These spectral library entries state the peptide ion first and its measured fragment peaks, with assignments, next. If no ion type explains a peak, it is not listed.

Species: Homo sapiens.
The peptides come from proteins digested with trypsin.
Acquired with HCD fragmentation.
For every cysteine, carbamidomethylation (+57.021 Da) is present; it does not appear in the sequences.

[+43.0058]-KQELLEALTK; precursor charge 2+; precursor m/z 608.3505
101.071:158 Imm-Q
102.055:131 Imm-E
129.102:999 y1-18
130.086:381 y1-17
144.113:152 a1
147.113:507 y1
172.108:921 b1
230.149:125 y2-18
248.160:515 y2
283.140:856 b2-17
300.166:92 b2
314.171:410 int LEA
356.218:225 int ELL
361.245:323 y3
371.191:115 int QEL
412.182:360 b3-17
427.254:285 int LLEA
432.281:546 y4
485.260:154 int ELLE
543.310:92 y5-18
561.323:380 y5
674.408:598 y6
787.492:478 y7
898.527:154 y8-18
916.536:652 y8
1027.567:259 y9-17
Confidence: high

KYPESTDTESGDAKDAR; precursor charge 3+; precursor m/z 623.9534
101.108:56 a1
102.055:143 Imm-E
136.076:200 Imm-Y
171.077:36 int ST-18
175.119:115 y1
189.087:36 int ST
199.072:71 int ES-18
199.108:252 int PE-28
217.082:35 int ES
227.103:331 int PE
246.156:999 y2
260.088:42 int SGD
261.123:40 int YP
274.156:124 b2-18
275.138:73 b2-17
280.662:89 y5^2
292.166:217 b2
314.135:128 int PES
361.183:135 y3
366.686:37 y7^2
410.201:75 y8^2
415.183:46 int PEST
489.274:66 y4
525.250:60 y10^2
526.900:208 y15^3
530.209:171 int PESTD
560.316:224 y5
633.285:39 y12^2
667.792:65 y13-18^2
675.343:78 y6
676.800:218 y13^2
732.806:82 y14-17^2
741.321:120 y14^2
780.844:116 y15-18^2
781.331:63 y15-17^2
789.847:649 y15^2
819.397:328 y8
821.366:68 b7
871.383:84 y16^2
948.434:130 y9
1049.486:184 y10
1164.514:105 y11
1265.556:61 y12
1352.602:136 y13
1481.632:40 y14
Confidence: high